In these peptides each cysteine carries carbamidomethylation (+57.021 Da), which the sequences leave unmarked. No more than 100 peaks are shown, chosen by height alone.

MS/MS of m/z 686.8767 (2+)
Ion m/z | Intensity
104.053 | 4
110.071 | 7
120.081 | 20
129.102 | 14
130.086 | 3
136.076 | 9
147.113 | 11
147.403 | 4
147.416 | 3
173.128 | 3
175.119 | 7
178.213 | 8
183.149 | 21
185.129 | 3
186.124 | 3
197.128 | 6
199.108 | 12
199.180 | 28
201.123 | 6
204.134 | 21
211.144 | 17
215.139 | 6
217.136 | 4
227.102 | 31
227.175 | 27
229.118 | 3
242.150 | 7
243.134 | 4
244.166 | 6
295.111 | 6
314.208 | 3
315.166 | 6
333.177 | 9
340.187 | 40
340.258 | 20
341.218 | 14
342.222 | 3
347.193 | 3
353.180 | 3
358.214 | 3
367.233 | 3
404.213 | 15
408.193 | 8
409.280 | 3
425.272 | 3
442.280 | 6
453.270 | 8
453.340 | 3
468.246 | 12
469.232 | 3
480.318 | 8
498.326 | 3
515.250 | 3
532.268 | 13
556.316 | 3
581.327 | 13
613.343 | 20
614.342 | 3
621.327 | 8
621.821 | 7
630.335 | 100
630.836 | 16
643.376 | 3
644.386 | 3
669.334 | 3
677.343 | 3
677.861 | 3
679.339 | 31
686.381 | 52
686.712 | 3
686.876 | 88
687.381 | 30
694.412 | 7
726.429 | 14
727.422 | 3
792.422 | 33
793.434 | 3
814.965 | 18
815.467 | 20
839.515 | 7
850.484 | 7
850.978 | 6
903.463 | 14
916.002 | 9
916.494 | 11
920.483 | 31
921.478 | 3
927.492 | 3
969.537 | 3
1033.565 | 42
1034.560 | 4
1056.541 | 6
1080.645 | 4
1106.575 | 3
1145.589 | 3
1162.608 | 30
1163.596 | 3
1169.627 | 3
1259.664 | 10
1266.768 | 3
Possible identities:
1) LPELQLFQAEGK (prob. 99%)
Elemental formula: C63H101N15O19; Error: -0.7 ppm; Explained intensity: 64%; Bonds covered: 11 of 11; Peptide ends: one end was not made by the enzyme
Matched peaks:
mz,ion
630.335,y11++
686.876,precursor++
1033.565,y9
340.187,b3
792.422,y7
920.483,y8
227.102,int. PE
679.339,y6
687.381,precursor++ isotope
1162.608,y10
183.149,a2
204.134,y2
120.081,imm. F
211.144,b2
630.836,y11++ isotope
404.213,y4
129.102,y1-H2O
903.463,y8-NH3
581.327,b5
532.268,y5
468.246,int. PELQ
199.108,int. PE-CO
147.113,y1
1259.664,y11
333.177,y3
453.270,b4
621.327,y11-H2O++
621.821,y11-NH3++
694.412,b6
242.150,int. LQ
215.139,int. EL-CO
315.166,y3-H2O
1034.560,y9 isotope
243.134,int. EL
425.272,a4
1169.627,b10
921.478,y8 isotope
515.250,y5-NH3
793.434,y7 isotope
186.124,y2-H2O
969.537,b8
1163.596,y10 isotope
130.086,y1-NH3
1145.589,y10-NH3

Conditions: Conditions of this sample: run type: standard; material: synthetic tryptic peptide pool. Peptides were fragmented with HCD and the spectra were recorded on Orbitrap Fusion ETD. The peptides are synthetic standards.